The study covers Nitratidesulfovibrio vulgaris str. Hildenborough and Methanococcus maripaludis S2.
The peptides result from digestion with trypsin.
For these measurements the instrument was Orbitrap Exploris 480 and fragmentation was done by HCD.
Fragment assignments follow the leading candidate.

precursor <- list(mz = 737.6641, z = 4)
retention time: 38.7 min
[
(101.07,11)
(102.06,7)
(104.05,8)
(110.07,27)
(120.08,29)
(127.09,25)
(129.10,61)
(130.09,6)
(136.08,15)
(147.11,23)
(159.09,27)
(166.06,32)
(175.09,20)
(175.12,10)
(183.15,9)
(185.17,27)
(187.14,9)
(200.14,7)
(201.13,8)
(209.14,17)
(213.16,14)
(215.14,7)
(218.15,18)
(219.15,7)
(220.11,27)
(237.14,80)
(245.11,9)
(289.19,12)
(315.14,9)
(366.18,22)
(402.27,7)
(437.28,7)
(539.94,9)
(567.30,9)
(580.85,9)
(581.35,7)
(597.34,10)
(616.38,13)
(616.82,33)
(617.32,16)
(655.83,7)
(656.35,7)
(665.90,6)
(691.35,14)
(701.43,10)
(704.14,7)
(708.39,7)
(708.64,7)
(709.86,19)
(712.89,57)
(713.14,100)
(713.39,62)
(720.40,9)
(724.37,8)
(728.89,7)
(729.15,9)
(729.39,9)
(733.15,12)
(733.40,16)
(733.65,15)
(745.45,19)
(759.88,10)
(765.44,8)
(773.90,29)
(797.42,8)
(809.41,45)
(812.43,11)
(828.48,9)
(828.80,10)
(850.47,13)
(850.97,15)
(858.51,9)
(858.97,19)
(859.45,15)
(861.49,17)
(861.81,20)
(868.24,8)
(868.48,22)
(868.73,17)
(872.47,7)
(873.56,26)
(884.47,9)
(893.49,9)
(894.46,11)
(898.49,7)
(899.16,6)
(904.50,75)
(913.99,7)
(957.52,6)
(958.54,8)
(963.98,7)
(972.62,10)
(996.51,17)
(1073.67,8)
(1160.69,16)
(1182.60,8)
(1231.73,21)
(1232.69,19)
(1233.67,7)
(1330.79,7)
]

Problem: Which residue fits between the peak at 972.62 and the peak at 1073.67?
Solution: It works out to 101.05, which fits threonine (T) (residue mass 101.05).

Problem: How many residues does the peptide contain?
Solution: Its length is 27 residues.

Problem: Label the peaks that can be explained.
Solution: {"101.07": "immonium Q", "102.06": "immonium E", "110.07": "immonium H", "129.10": "y1-H2O", "130.09": "y1-NH3", "147.11": "y1", "159.09": "immonium W", "187.14": "internal TI-CO", "200.14": "y2-H2O", "201.13": "y2-NH3", "209.14": "a2", "215.14": "internal TI", "218.15": "y2", "237.14": "b2", "289.19": "y3", "315.14": "internal QW", "366.18": "b3", "402.27": "y4", "437.28": "y8++", "539.94": "b14+++", "580.85": "y11++", "616.82": "b11++", "665.90": "y13++", "701.43": "y14++", "709.86": "b12++", "712.89": "y26++++", "713.14": "y26++++ isotope", "713.39": "y26++++ 2nd isotope", "733.15": "p-H2O++++", "733.40": "p-NH3++++", "733.65": "p-NH3++++ isotope", "745.45": "y7", "765.44": "y15++", "773.90": "b13++", "809.41": "b14++", "861.49": "y24+++", "873.56": "y8", "894.46": "b16++", "904.50": "y25+++", "972.62": "y9", "1073.67": "y10", "1160.69": "y11", "1231.73": "y12", "1233.67": "y23-NH3++", "1330.79": "y13"}

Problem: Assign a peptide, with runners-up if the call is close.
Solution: VHEVVRPTDAQWQAVASTVKETILAAK - confident